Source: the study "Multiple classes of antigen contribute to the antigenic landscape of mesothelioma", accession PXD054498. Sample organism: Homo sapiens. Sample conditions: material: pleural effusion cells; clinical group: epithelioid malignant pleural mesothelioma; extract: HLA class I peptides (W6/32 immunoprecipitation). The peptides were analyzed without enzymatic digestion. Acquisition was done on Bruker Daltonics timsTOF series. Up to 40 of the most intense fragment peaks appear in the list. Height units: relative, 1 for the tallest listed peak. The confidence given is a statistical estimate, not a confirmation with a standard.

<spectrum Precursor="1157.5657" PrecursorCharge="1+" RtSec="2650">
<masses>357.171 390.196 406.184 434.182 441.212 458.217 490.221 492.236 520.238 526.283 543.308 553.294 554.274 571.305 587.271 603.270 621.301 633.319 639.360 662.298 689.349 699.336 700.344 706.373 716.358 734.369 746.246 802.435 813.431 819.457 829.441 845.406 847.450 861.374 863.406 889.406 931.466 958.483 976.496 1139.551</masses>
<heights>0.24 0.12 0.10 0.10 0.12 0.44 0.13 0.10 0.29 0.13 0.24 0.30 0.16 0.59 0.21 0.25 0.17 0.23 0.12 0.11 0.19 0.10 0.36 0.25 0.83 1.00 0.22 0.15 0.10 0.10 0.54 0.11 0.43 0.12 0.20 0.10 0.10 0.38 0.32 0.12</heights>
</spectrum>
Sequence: TIDQLYLEY
Chance of being right: 99%
Not ruled out: none found
Elemental formula: C54H80N10O18; Explained intensity: 69%; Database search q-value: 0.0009; Protein match: Alpha-actinin-1 (ACTN1, P12814); Measured neutral mass: 1156.558 Da
Ions assigned: {"b6": 734.37, "b6-H2O": 716.36, "b5": 571.31, "b7-H2O": 829.44, "b4": 458.22, "b7": 847.45, "b8-H2O": 958.48, "y5": 700.34, "b8": 976.50, "b5-H2O": 553.29, "internal DQLY": 520.24, "a6": 706.37, "a5": 543.31, "internal IDQ": 357.17, "y4": 587.27, "b5-NH3": 554.27, "precursor-H2O": 1139.55, "a7": 819.46}